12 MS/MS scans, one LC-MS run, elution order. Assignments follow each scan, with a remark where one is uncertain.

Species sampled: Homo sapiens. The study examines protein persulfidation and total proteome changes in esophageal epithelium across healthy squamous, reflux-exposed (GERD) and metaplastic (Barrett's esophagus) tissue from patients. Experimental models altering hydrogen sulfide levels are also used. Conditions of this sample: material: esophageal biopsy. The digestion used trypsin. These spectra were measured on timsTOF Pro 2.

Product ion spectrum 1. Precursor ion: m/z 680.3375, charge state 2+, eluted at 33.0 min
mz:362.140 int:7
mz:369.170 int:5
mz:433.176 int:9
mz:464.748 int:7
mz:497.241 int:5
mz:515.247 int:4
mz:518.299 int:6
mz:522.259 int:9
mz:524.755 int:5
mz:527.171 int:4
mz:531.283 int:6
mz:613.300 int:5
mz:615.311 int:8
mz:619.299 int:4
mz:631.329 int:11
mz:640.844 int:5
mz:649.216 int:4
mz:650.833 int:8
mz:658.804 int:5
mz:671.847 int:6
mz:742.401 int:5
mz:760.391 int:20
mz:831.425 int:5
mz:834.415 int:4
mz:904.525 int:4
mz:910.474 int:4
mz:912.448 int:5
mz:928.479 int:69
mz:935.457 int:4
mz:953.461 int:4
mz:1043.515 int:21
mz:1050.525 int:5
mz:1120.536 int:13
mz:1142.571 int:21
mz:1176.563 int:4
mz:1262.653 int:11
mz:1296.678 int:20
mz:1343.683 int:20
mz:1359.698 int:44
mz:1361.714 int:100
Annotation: none made
Candidates, best first: none found

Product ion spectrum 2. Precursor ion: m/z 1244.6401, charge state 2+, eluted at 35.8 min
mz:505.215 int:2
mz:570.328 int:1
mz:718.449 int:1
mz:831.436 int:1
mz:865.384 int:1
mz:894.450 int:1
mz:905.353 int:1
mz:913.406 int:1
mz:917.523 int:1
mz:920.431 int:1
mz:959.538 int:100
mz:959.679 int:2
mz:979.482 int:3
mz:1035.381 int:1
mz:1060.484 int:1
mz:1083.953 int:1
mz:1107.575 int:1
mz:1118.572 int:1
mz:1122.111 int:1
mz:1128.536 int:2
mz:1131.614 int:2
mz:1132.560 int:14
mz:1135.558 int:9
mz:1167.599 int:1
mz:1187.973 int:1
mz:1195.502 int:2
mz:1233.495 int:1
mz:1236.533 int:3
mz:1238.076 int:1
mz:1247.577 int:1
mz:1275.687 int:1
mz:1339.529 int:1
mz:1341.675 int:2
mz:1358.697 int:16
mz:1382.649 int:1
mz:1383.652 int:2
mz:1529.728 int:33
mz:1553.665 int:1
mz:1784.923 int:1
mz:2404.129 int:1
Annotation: none made
Candidates, best first: unknown

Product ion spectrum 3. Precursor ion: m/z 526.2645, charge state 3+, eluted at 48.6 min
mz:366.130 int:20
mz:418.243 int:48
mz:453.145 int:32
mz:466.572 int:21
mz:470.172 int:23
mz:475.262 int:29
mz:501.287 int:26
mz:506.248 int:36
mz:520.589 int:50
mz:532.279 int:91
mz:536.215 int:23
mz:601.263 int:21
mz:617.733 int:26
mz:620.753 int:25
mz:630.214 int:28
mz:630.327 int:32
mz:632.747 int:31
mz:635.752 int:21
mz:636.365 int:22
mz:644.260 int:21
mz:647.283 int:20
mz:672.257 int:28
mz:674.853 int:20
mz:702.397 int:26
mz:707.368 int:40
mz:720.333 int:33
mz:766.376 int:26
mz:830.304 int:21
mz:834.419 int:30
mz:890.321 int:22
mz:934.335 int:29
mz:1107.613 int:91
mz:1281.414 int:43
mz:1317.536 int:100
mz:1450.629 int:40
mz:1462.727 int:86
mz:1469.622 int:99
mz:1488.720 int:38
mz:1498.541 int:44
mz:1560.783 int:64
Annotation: none made
Candidates, best first: none found

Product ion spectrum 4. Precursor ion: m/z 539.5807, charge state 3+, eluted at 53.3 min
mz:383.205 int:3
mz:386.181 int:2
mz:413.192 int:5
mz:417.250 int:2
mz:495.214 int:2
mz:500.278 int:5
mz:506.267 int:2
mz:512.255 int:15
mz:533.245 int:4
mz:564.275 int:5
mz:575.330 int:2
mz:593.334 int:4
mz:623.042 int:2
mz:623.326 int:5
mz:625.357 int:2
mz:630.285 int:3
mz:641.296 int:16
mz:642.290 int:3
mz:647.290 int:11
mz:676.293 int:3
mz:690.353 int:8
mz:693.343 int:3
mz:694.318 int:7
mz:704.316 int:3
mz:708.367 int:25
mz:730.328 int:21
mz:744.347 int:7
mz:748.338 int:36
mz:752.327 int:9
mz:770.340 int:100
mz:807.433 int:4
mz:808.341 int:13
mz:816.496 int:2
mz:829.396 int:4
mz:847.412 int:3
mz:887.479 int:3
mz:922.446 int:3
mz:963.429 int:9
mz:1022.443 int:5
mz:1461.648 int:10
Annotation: none made
Candidates, best first: unknown

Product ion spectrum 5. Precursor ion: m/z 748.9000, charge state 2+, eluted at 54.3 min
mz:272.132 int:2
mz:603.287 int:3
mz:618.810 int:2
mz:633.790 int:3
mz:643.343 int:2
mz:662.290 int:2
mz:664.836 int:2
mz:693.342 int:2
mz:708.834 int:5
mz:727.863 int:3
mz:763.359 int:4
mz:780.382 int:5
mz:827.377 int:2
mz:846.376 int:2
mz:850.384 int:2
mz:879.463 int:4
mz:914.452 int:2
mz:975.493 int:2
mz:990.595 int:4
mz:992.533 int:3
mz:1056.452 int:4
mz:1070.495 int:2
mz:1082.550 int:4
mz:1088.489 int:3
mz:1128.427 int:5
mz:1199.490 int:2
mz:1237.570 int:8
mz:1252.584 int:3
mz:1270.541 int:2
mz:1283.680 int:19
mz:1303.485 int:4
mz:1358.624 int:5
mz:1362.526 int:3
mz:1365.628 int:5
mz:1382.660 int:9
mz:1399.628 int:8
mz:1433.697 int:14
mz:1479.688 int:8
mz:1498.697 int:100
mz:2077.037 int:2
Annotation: none made
Candidates, best first: unknown

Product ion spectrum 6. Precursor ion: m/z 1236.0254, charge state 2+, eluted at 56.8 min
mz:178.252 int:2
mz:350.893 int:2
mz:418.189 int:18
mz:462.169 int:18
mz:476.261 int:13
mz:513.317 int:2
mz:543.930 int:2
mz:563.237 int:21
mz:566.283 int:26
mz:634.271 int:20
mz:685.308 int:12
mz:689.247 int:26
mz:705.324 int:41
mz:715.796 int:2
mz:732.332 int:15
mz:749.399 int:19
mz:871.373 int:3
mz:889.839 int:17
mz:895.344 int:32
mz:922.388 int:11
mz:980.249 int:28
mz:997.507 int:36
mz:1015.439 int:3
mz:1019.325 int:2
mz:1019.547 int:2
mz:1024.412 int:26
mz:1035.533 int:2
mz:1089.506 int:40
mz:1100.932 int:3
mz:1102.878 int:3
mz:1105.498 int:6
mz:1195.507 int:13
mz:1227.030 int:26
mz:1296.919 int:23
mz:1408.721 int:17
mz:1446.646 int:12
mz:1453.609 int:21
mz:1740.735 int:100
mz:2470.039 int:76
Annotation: none made
Candidates, best first: unassigned

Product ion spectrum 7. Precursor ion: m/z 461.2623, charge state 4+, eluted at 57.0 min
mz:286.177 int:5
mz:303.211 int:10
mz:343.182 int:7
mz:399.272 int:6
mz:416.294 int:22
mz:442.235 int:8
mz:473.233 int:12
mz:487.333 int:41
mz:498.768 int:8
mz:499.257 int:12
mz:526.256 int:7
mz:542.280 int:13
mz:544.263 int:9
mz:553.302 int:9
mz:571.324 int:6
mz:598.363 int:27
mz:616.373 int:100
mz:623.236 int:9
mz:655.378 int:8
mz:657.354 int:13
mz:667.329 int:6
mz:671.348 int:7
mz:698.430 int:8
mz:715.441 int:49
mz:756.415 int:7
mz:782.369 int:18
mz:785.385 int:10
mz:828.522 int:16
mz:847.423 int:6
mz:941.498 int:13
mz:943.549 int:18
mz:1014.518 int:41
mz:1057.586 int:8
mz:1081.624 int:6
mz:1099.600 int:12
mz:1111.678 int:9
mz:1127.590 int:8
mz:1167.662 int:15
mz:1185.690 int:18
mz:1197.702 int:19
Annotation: none made
Candidates, best first: no peptide assigned

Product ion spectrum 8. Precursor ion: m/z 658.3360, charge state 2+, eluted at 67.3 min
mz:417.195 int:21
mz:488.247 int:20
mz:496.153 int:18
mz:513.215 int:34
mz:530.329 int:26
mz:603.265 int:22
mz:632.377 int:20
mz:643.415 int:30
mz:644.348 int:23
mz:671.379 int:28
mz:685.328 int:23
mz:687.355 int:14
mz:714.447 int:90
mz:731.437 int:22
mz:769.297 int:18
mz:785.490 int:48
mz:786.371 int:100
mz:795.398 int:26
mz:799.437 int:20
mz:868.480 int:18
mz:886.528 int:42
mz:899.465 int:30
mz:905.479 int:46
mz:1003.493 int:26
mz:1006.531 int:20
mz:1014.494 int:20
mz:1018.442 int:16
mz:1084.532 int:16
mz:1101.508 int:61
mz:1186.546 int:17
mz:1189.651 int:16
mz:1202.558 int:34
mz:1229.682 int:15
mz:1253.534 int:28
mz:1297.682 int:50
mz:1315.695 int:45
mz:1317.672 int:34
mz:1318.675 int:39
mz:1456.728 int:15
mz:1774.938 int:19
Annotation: none made
Candidates, best first: unidentified

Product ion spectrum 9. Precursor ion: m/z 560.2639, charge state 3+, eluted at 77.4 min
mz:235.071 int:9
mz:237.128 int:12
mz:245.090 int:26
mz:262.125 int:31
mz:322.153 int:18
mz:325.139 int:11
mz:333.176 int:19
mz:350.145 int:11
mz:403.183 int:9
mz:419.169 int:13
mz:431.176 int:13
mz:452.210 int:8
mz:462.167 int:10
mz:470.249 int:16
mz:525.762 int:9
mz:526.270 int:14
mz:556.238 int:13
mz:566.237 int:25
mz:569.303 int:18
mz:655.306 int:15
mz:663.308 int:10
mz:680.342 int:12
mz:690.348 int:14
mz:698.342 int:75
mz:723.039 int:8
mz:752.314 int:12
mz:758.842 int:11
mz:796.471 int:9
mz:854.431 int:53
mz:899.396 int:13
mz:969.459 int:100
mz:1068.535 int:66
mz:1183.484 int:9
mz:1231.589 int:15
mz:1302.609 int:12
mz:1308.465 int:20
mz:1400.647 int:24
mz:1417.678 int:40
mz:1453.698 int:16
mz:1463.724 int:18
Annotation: none made
Candidates, best first: none found

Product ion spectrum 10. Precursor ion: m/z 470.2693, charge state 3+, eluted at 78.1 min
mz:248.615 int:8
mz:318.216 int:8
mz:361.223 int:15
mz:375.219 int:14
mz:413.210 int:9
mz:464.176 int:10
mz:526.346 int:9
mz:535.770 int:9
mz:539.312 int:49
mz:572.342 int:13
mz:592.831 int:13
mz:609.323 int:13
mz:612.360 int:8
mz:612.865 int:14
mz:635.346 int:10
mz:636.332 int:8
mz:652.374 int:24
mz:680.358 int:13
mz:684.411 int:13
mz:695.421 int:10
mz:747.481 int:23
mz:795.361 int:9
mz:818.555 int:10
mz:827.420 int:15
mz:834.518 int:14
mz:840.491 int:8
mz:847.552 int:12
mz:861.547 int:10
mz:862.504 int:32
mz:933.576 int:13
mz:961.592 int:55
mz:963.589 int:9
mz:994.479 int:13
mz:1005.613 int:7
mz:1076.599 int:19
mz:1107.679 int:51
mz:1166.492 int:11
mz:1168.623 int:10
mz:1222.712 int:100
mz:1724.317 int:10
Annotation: none made
Candidates, best first: no reliable match

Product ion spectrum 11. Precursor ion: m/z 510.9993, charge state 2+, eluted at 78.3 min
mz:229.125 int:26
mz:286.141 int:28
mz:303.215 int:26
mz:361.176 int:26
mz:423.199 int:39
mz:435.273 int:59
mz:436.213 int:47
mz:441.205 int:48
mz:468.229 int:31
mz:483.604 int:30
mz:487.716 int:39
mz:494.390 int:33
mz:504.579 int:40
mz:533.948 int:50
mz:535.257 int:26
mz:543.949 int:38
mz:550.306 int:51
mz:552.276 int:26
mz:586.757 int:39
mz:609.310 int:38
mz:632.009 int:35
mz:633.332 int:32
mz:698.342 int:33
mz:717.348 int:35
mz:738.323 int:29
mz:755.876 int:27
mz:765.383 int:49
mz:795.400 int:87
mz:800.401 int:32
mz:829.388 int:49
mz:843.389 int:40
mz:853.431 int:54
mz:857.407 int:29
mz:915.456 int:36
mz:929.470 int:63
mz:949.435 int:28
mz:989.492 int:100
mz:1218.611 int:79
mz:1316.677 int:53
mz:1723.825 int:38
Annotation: none made
Candidates, best first: unknown

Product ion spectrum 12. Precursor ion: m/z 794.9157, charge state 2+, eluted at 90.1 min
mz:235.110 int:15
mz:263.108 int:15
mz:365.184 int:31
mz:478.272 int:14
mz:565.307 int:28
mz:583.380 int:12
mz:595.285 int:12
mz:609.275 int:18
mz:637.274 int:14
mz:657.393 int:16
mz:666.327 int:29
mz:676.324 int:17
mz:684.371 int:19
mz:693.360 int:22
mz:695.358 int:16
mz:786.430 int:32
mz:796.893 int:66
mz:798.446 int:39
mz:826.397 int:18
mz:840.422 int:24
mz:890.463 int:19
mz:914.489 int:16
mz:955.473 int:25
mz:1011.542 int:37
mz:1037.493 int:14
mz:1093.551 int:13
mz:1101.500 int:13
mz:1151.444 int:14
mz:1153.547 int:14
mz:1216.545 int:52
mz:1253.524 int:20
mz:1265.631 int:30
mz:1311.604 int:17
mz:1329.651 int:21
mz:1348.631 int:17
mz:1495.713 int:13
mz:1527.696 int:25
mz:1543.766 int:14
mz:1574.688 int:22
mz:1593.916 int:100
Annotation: none made
Candidates, best first: unassigned